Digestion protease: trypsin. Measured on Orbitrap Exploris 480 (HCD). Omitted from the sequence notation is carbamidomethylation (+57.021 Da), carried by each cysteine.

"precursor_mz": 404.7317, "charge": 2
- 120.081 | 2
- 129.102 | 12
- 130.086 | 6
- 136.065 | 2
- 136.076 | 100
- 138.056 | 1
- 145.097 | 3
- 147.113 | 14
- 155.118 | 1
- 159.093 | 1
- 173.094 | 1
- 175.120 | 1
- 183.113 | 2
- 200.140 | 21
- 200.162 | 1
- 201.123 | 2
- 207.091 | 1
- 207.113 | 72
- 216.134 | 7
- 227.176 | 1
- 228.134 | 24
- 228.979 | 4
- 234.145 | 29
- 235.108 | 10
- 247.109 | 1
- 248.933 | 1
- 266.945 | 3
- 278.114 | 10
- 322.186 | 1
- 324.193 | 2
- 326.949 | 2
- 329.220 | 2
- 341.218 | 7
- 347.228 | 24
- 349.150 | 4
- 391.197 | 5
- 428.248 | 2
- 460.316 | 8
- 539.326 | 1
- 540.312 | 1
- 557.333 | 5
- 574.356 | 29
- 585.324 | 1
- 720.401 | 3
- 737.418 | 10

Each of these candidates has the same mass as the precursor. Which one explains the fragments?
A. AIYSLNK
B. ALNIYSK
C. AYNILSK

Best fit: C

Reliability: 0.99
Peak assignments: 136.076 -> immonium Y, 207.113 -> a2, 574.356 -> y5, 234.145 -> y2, 228.134 -> internal NI, 347.228 -> y3, 200.140 -> internal NI-CO, 147.113 -> y1, 129.102 -> y1-H2O, 235.108 -> b2, 278.114 -> internal YN, 737.418 -> y6, 460.316 -> y4, 341.218 -> internal NIL, 216.134 -> y2-H2O, 130.086 -> y1-NH3, 557.333 -> y5-NH3, 391.197 -> internal YNI, 349.150 -> b3, 720.401 -> y6-NH3, 329.220 -> y3-H2O, 201.123 -> internal LS, 183.113 -> internal LS-H2O, 428.248 -> internal NILS, 227.176 -> internal IL